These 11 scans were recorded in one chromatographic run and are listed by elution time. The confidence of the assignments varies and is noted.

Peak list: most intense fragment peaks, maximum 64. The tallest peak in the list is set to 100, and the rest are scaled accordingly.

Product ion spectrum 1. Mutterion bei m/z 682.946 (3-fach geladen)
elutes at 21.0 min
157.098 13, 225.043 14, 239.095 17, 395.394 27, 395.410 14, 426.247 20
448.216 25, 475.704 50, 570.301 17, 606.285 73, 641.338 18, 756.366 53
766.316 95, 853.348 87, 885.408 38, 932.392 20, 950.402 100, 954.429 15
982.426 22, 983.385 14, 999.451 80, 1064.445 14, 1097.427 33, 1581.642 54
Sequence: RSLS[Phospho]GSADENPSC[Carbamidomethyl]GTGSER
Probability: 40%
Other candidates: RS[Phospho]LSGSADENPSC[Carbamidomethyl]GTGSER (confidence 40%); RSLSGS[Phospho]ADENPSC[Carbamidomethyl]GTGSER (confidence 20%)
The fragments leave the site open.
Peak labels (top candidate): 426.247: b4-H3PO4, 448.216: y4, 475.704: y9 2+, 570.301: b6-H3PO4, 606.285: y6, 641.338: b7-H3PO4, 756.366: b8-H3PO4, 766.316: y7, 853.348: y8, 885.408: b9-H3PO4, 932.392: y9-H2O, 950.402: y9, 983.385: b9, 999.451: b10-H3PO4, 1064.445: y10, 1097.427: b10

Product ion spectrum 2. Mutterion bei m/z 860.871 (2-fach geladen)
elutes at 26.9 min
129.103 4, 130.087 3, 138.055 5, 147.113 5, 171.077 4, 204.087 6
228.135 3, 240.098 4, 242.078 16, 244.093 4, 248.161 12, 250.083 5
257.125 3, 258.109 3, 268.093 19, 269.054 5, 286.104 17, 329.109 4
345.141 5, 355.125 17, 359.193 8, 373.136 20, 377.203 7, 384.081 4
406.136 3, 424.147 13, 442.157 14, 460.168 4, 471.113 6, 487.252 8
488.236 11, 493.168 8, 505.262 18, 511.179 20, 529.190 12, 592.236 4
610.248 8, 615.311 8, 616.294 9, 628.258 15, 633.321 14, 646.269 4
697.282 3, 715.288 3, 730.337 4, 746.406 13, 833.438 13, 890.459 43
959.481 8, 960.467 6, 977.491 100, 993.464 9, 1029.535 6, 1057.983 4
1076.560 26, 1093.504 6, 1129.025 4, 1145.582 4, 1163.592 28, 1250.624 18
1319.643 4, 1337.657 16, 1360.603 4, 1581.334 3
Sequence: ST[Phospho]DSSSVSGSLQQETK
Probability: 90%
Other candidates: S[Phospho]TDSSSVSGSLQQETK (confidence 10%)
The fragments leave the site open.
Calculated monoisotopic mass: 1719.7200 Da
Peak labels (top candidate): 129.103: y1-H2O, 130.087: y1-NH3, 147.113: y1, 171.077: b2-H3PO4, 240.098: internal QE-H2O, 248.161: y2, 257.125: internal QQ, 258.109: internal QE, 269.054: b2, 286.104: b3-H3PO4, 359.193: y3-H2O, 373.136: b4-H3PO4, 377.203: y3, 384.081: b3, 460.168: b5-H3PO4, 471.113: b4, 487.252: y4-H2O, 488.236: y4-NH3, 505.262: y4, 615.311: y5-H2O, 616.294: y5-NH3, 633.321: y5, 646.269: b7-H3PO4, 746.406: y6, 833.438: y7, 890.459: y8, 959.481: y9-H2O, 960.467: y9-NH3, 977.491: y9, 1076.560: y10, 1145.582: y11-H2O, 1163.592: y11, 1250.624: y12, 1319.643: y13-H2O, 1337.657: y13

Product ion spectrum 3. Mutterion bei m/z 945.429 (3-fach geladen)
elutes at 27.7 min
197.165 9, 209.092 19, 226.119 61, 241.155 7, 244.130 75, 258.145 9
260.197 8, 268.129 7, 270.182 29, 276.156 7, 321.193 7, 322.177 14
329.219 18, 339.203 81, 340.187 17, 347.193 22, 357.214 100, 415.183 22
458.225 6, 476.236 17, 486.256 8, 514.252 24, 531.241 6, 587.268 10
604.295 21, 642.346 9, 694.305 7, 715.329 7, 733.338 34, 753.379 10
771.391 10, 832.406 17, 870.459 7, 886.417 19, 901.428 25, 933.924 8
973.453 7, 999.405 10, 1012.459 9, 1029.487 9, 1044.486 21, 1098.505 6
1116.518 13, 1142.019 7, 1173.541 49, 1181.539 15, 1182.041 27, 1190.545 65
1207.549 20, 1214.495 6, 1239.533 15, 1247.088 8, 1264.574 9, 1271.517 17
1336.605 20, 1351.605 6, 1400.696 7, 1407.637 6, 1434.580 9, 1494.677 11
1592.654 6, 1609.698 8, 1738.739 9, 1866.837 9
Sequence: DKLPSTEVKEDSAYGSQS[Phospho]VEQEAEK
Probability: 99%
Calculated monoisotopic mass: 2833.2543 Da | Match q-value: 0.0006
Peak labels: 226.119: b2-H2O, 244.130: b2, 258.145: y2-H2O, 276.156: y2, 329.219: a3, 339.203: b3-H2O, 340.187: b3-NH3, 347.193: y3, 357.214: b3, 415.183: internal PSTE, 458.225: y4-H2O, 476.236: y4, 486.256: internal EVKE, 514.252: internal PSTEV, 587.268: y5-NH3, 604.295: y5, 642.346: b6, 715.329: y6-H2O, 733.338: y6, 753.379: b7-H2O, 771.391: b7, 832.406: y7, 870.459: b8, 901.428: y8-H3PO4, 933.924: y17-H3PO4 2+, 999.405: y8, 1029.487: y9-H3PO4, 1098.505: y20-H3PO4 2+, 1116.518: y10-H3PO4, 1142.019: y21-H3PO4 2+, 1173.541: y11-H3PO4, 1190.545: y22-H3PO4 2+, 1214.495: y10, 1239.533: y22 2+, 1247.088: y23-H3PO4 2+, 1271.517: y11, 1336.605: y12-H3PO4, 1351.605: y24-NH3 2+, 1400.696: b13, 1407.637: y13-H3PO4, 1434.580: y12, 1494.677: y14-H3PO4, 1592.654: y14, 1609.698: y15-H3PO4, 1738.739: y16-H3PO4, 1866.837: y17-H3PO4

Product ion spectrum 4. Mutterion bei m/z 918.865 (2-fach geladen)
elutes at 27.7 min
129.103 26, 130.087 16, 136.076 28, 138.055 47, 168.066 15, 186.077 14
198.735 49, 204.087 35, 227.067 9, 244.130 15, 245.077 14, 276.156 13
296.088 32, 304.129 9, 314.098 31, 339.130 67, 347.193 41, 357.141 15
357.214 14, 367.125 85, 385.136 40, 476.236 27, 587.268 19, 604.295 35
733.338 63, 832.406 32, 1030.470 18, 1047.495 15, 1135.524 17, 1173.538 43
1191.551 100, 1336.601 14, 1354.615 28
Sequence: EDS[Phospho]AYGSQSVEQEAEK
Probability: 98%
Calculated monoisotopic mass: 1835.7098 Da | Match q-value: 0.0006
Peak labels: 129.103: y1-H2O, 130.087: y1-NH3, 136.076: Y immonium, 227.067: b2-H2O, 245.077: b2, 276.156: y2, 314.098: b3-H3PO4, 347.193: y3, 385.136: b4-H3PO4, 476.236: y4, 587.268: y5-NH3, 604.295: y5, 733.338: y6, 832.406: y7, 1030.470: y9-NH3, 1047.495: y9, 1173.538: y11-H2O, 1191.551: y11, 1336.601: y12-H2O, 1354.615: y12

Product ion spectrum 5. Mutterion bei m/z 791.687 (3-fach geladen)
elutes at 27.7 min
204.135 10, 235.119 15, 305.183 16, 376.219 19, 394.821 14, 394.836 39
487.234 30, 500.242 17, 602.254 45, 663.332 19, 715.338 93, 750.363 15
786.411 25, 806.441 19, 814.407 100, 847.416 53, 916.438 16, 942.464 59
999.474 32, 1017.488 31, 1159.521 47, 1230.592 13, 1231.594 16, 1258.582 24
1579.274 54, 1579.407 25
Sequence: RQDSDLVQC[Carbamidomethyl]GVTS[Phospho]PSSAEATGK
Probability: 95%
Calculated monoisotopic mass: 2372.0315 Da
Peak labels: 204.135: y2, 305.183: y3, 376.219: y4, 602.254: b5, 663.332: y7, 715.338: b6, 750.363: y8, 786.411: a7, 814.407: b7, 847.416: y9, 916.438: y10-H3PO4, 942.464: b8, 1017.488: y11-H3PO4, 1159.521: b10, 1230.592: a11, 1231.594: a11 isotope, 1258.582: b11

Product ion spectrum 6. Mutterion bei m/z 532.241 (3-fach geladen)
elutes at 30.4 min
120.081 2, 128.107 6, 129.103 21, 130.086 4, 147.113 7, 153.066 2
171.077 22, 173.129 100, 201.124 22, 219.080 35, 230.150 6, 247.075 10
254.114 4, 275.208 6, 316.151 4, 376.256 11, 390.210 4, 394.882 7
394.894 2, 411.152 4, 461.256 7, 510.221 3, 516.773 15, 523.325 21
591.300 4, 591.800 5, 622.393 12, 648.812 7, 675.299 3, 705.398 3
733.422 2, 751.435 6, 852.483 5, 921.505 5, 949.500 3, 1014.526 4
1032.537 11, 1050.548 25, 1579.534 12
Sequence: TVDMES[Phospho]TEVFTKK
Probability: 95%
Calculated monoisotopic mass: 1593.6997 Da | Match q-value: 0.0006
Peak labels: 120.081: F immonium, 129.103: y1-H2O, 130.086: y1-NH3, 147.113: y1, 173.129: a2, 201.124: b2, 219.080: internal DM-CO, 230.150: internal TK, 247.075: internal DM, 275.208: y2, 316.151: b3, 376.256: y3, 461.256: y8-H3PO4 2+, 523.325: y4, 591.300: y10-H3PO4 2+, 591.800: y10-H3PO4 2+ isotope, 622.393: y5, 648.812: y11-H3PO4 2+, 733.422: y6-H2O, 751.435: y6, 852.483: y7, 921.505: y8-H3PO4, 1050.548: y9-H3PO4

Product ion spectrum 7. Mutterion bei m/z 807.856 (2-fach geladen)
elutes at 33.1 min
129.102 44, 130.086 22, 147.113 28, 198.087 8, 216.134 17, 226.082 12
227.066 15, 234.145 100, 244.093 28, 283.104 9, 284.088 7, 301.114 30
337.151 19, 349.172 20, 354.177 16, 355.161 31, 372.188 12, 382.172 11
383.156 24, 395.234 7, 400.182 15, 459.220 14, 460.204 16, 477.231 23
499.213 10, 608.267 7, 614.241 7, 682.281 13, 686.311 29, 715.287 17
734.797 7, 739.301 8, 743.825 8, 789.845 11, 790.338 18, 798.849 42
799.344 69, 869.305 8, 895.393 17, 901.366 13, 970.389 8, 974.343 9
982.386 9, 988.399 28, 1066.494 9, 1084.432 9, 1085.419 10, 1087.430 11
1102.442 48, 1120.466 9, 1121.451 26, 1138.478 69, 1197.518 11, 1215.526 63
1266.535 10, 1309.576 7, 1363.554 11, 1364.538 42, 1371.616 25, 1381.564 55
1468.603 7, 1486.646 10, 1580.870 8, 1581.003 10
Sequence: RDGVLDS[Phospho]VTDQDSK
Probability: 85%
Other candidates: RDGVLDSVT[Phospho]DQDSK (confidence 5%)
The fragments leave the site open.
Calculated monoisotopic mass: 1613.6934 Da | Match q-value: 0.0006
Peak labels (top candidate): 129.102: y1-H2O, 130.086: y1-NH3, 147.113: y1, 216.134: y2-H2O, 234.145: y2, 244.093: internal DQ, 349.172: y3, 459.220: y4-H2O, 460.204: y4-NH3, 477.231: y4, 682.281: b12-H2O 2+, 734.797: b13 2+, 798.849: parent-H2O 2+, 799.344: parent-NH3 2+, 1120.466: b10-H2O, 1121.451: b10-NH3, 1138.478: b10, 1266.535: b11, 1363.554: b12-H2O, 1364.538: b12-NH3, 1381.564: b12, 1468.603: b13

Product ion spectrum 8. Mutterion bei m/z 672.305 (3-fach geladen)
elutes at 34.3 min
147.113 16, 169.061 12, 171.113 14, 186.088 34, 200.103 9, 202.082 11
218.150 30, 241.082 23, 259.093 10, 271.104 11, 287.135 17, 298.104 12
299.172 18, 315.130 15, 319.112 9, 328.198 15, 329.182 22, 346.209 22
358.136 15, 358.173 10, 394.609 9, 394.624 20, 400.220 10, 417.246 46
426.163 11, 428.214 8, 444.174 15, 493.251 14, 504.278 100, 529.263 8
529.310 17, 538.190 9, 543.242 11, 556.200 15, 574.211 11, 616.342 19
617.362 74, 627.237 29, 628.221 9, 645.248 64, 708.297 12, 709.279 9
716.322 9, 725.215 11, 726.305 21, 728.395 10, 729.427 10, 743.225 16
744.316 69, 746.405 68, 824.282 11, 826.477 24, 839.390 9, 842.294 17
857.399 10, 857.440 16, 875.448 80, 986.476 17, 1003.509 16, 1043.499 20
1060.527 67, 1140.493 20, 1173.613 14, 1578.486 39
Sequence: SNS[Phospho]SSEAVLGQEELSAQAK
Probability: 45%
Other candidates: SNSS[Phospho]SEAVLGQEELSAQAK (confidence 30%); SNSSS[Phospho]EAVLGQEELSAQAK (confidence 15%); S[Phospho]NSSSEAVLGQEELSAQAK (confidence 5%)
The fragments leave the site open.
Peak labels (top candidate): 147.113: y1, 171.113: internal AV, 186.088: internal GQ, 200.103: internal AQ, 202.082: b2, 218.150: y2, 241.082: internal EE-H2O, 259.093: internal EE, 271.104: b3-H3PO4, 287.135: internal SAQ, 299.172: internal LGQ, 315.130: internal GQE, 328.198: y3-H2O, 329.182: y3-NH3, 346.209: y3, 358.136: b4-H3PO4, 358.173: internal SAQA, 400.220: y4-NH3, 417.246: y4, 428.214: internal LGQE, 444.174: internal GQEE, 493.251: y9-H2O 2+, 504.278: y5, 574.211: b6-H3PO4, 617.362: y6, 645.248: b7-H3PO4, 725.215: b7-H2O, 728.395: y7-H2O, 743.225: b7, 744.316: b8-H3PO4, 746.405: y7, 824.282: b8-H2O, 842.294: b8, 857.399: b9-H3PO4, 857.440: y8-H2O, 875.448: y8, 986.476: y9-NH3, 1003.509: y9, 1043.499: y10-NH3, 1060.527: y10, 1173.613: y11

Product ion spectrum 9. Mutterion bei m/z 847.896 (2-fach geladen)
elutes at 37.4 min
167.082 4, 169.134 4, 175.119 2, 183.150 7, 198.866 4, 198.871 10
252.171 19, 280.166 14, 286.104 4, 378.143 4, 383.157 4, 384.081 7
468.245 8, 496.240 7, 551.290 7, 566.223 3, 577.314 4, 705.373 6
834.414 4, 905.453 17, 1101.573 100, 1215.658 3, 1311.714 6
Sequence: SES[Phospho]PIPVAEQGTLMR
Probability: 70%
Other candidates: S[Phospho]ESPIPVAEQGTLMR (confidence 30%)
The fragments leave the site open.
Peak labels (top candidate): 175.119: y1, 286.104: b3-H3PO4, 378.143: internal S[Phospho]PI, 383.157: b4-H3PO4, 384.081: b3, 496.240: b5-H3PO4, 551.290: y10 2+, 577.314: y5, 705.373: y6, 834.414: y7, 905.453: y8, 1101.573: y10, 1311.714: y12

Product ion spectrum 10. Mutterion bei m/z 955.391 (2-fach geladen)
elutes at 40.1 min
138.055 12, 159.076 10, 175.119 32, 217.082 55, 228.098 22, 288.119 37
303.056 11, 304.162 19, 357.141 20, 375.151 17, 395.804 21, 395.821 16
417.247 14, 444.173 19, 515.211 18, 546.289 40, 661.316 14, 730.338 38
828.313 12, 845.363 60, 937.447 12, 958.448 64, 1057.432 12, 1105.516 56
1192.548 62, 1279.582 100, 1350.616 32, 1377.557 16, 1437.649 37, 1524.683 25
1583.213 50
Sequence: TDASSASSFLDS[Phospho]DELER
Probability: 99%
Calculated monoisotopic mass: 1908.7626 Da | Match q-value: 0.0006
Peak labels: 159.076: internal AS, 175.119: y1, 217.082: b2, 288.119: b3, 304.162: y2, 357.141: b4-H2O, 375.151: b4, 417.247: y3, 444.173: b5-H2O, 515.211: b6-H2O, 546.289: y4, 661.316: y5, 730.338: y6-H3PO4, 828.313: y6, 845.363: y7-H3PO4, 958.448: y8-H3PO4, 1105.516: y9-H3PO4, 1192.548: y10-H3PO4, 1279.582: y11-H3PO4, 1350.616: y12-H3PO4, 1377.557: y11, 1437.649: y13-H3PO4, 1524.683: y14-H3PO4

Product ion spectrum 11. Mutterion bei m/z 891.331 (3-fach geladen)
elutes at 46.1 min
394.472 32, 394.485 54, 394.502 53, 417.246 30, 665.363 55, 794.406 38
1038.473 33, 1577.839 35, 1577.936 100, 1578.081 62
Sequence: DYGDGELS[Phospho]GDGDEDEDEETFELR
Probability: 30%
Other candidates: DY[Phospho]GDGELSGDGDEDEDEETFELR (confidence 25%)
The fragments leave the site open.
Peak labels (top candidate): 417.246: y3, 665.363: y5, 794.406: y6, 1038.473: y8

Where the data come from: The specimen is from Homo sapiens. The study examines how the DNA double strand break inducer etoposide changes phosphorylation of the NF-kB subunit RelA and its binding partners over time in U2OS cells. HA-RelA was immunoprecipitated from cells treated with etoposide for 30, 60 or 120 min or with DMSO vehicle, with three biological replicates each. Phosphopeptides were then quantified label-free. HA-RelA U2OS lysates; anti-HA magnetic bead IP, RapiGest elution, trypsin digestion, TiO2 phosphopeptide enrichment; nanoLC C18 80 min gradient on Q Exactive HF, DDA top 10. Cleavage enzyme: trypsin. Which instrument and fragmentation? Q Exactive HF and HCD.